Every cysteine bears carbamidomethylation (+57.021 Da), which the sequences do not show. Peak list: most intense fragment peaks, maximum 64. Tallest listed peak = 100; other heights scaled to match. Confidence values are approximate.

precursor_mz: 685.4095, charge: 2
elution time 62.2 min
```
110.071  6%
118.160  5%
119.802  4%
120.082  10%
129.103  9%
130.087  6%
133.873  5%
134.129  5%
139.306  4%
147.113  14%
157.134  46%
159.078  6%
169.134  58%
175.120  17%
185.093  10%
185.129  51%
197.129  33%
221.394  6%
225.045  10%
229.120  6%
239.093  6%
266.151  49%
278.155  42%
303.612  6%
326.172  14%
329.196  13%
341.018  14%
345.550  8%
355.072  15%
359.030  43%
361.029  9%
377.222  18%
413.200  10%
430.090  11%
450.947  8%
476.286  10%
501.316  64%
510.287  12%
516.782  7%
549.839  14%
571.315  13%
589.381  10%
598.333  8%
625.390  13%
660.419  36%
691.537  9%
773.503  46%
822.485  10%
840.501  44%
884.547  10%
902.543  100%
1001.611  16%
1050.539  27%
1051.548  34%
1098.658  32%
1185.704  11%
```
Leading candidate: LASPVELALVVMK
Match probability: 99%
Modifications: none | Elemental formula: C63H112N14O17S | Mass error: -0.4 ppm | Backbone bonds with an ion: 11 of 12 | Protein match: UDP-glucose:glycoprotein glucosyltransferase 1 (UGGT1, Q9NYU2) | Protein's organism: Homo sapiens | Measured neutral mass: 1368.804 Da
Matched peaks: {"y1": 147.11, "y2": 278.16, "y3": 377.22, "y4": 476.29, "y5": 589.38, "y6": 660.42, "y7": 773.50, "y8": 902.54, "y9": 1001.61, "y9^2+": 501.32, "y10": 1098.66, "y10^2+": 549.84, "y11": 1185.70, "b2": 185.13, "y1-H2O": 129.10, "y1-NH3": 130.09, "y8-H2O": 884.55, "a2": 157.13, "internal-AS": 159.08, "internal-PV-CO": 169.13, "internal-SP": 185.09, "internal-PV": 197.13, "internal-VE": 229.12, "internal-PVE": 326.17}

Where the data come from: Sample source (organism): Homo sapiens. For these spectra the fragmentation method was HCD.